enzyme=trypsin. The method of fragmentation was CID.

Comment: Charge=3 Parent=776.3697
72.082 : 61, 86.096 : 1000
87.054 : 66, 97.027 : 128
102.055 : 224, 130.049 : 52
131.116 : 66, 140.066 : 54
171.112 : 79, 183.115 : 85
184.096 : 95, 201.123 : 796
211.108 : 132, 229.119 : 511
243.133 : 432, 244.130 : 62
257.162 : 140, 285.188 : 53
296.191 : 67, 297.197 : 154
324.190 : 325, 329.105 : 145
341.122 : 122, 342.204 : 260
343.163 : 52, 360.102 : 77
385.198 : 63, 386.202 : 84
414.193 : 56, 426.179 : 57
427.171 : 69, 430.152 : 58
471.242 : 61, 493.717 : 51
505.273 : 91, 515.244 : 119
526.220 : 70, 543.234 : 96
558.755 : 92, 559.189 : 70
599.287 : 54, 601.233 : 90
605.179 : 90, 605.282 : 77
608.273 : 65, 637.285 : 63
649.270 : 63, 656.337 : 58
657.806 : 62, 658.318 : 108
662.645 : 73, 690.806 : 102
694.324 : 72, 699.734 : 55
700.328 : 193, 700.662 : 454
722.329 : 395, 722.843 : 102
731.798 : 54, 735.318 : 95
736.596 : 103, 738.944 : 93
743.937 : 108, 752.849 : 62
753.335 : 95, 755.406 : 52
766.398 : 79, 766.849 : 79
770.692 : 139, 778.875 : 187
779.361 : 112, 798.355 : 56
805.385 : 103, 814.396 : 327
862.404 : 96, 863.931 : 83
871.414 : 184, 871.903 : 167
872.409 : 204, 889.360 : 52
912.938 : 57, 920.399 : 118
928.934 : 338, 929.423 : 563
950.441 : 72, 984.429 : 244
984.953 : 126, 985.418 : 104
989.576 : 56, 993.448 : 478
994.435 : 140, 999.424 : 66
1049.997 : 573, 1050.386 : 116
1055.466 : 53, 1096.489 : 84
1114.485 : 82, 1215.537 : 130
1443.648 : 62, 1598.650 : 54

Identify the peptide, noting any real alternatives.
EVLEDNAIEVTEDDHETLQK (99%)

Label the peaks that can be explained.
- imm L/I, 86.096
- a2, 201.123
- y18++, 1049.997
- b2, 229.119
- y17++, 993.448
- LE internal, 243.133
- y12++, 722.329
- y16++, 928.934
- y14++, 814.396
- b3-H2O, 324.190
- b3, 342.204
- y17-H2O++, 984.429
- a1, 102.055
- b6, 700.328
- y13++, 778.875
- y15++, 871.414
- y2-H2O, 257.162
- precursor-NH3+++, 770.692
- b2-H2O, 211.108
- y10, 1215.537
- y17-NH3++, 984.953
- y16-NH3++, 920.399
- y14-H2O++, 805.385
- y15-H2O++, 862.404
- b7-H2O, 753.335
- y9-H2O, 1096.489
- y9, 1114.485
- EDD internal, 360.102
- imm N, 87.054
- y10++, 608.273
- y11++, 657.806
- y12, 1443.648
- b4, 471.242
- imm V, 72.082
- y6, 755.406

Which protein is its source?
Thermosome, alpha subunit (thsA, I3R0X3), residues 139 to 158 (not unique: other genes encoding it, 1).

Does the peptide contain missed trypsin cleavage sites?
Count: 0.

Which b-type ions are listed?
b2, b3, b4 and b6.